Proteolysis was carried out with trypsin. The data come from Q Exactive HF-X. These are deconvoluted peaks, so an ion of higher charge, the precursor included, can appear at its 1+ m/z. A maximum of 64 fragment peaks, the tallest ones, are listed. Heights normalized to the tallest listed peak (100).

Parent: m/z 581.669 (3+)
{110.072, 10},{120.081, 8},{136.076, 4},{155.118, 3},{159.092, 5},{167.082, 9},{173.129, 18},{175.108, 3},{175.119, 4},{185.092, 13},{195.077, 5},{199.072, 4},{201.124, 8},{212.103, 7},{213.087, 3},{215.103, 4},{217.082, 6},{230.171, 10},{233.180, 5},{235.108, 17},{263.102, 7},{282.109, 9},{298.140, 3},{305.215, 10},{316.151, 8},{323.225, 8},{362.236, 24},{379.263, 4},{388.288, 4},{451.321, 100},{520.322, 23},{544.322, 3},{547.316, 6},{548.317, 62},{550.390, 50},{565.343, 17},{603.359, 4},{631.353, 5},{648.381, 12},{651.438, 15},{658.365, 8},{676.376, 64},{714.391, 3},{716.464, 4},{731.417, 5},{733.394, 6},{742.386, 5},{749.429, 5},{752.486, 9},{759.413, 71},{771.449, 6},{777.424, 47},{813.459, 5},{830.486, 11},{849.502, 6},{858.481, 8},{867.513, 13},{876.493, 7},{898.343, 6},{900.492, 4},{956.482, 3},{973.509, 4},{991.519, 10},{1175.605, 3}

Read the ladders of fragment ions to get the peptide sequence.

The precursor, m/z 581.669 with charge state 3+, has neutral mass 1741.985 Da.

In the y series, reading runs from the C-terminus and begins at water plus a proton (19.018):
y1 451.321: +432.303 = K(+304.21)
y2 550.390: +99.069 = V
y3 651.438: +101.048 = T
y4 752.486: +101.048 = T
y5 867.513: +115.027 = D
Step from the last y ion to MH+: 875.48 = unidentified residues

In the b series, reading runs from the N-terminus and begins at a proton (1.007):
b1 362.236: +361.229 = G with the terminal +304.21
b2 548.317: +186.081 = W
b3 676.376: +128.059 = Q
b4 777.424: +101.048 = T
b5 876.493: +99.069 = V
b6 991.519: +115.026 = D

With a calculated mass of 1741.986 Da, [TMTpro]-GWQTVDTTVK[TMTpro] is the matched peptide.

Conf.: 0.99
Interpreted peaks: 451.32 y1; 550.39 y2; 651.44 y3; 752.49 y4; 867.51 y5; 362.24 b1; 548.32 b2; 676.38 b3; 777.42 b4; 876.49 b5; 991.52 b6; 849.50 y5-H2O; 658.37 b3-H2O; 759.41 b4-H2O; 858.48 b5-H2O; 973.51 b6-H2O; 1175.61 b8-H2O; 520.32 a2; 648.38 a3; 749.43 a4; 173.13 int(TV-CO); 199.07 int(DT-H2O); 201.12 int(TV); 215.10 int(VD); 217.08 int(DT); 298.14 int(TVD-H2O); 316.15 int(TVD); 159.09 W immonium; 305.22 tag ion